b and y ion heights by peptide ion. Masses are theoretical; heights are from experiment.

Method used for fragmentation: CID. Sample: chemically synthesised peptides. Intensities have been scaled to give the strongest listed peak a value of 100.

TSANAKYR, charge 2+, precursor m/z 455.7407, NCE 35
175.12 / 14 (y1+)
189.09 / 14 (b2+)
260.12 / 2 (b3+)
269.16 / 2 (y4++)
326.18 / 15 (y5++)
338.18 / 28 (y2+)
361.70 / 100 (y6++)
368.68 / 2 (b7++)
374.17 / 5 (b4+)
405.22 / 69 (y7++)
445.20 / 9 (b5+)
466.28 / 30 (y3+)
537.31 / 34 (y4+)
573.30 / 3 (b6+)
651.36 / 40 (y5+)
722.39 / 44 (y6+)
736.36 / 9 (b7+)
809.43 / 4 (y7+)

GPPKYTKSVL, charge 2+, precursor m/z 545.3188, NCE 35
155.08 / 2 (b2+)
231.17 / 8 (y2+)
252.13 / 7 (b3+)
272.15 / 2 (b5++)
318.20 / 4 (y3+)
380.23 / 19 (b4+)
386.72 / 8 (b7++)
430.24 / 15 (b8++)
446.30 / 10 (y4+)
468.28 / 27 (y8++)
479.77 / 100 (b9++)
516.81 / 17 (y9++)
644.34 / 23 (b6+)
710.41 / 36 (y6+)
772.44 / 49 (b7+)
838.50 / 16 (y7+)
859.47 / 12 (b8+)
935.56 / 83 (y8+)
958.54 / 5 (b9+)

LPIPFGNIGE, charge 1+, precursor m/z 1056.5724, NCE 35
489.23 / 1 (y5+)
568.35 / 3 (b5+)
625.37 / 7 (b6+)
733.35 / 100 (y7+)
739.41 / 9 (b7+)
846.44 / 8 (y8+)
852.50 / 19 (b8+)
909.52 / 5 (b9+)
943.49 / 5 (y9+)

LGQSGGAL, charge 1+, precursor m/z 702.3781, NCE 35
299.17 / 10 (b3+)
317.18 / 1 (y4+)
386.20 / 38 (b4+)
404.21 / 23 (y5+)
443.22 / 18 (b5+)
500.25 / 18 (b6+)
532.27 / 18 (y6+)
571.28 / 100 (b7+)
589.29 / 13 (y7+)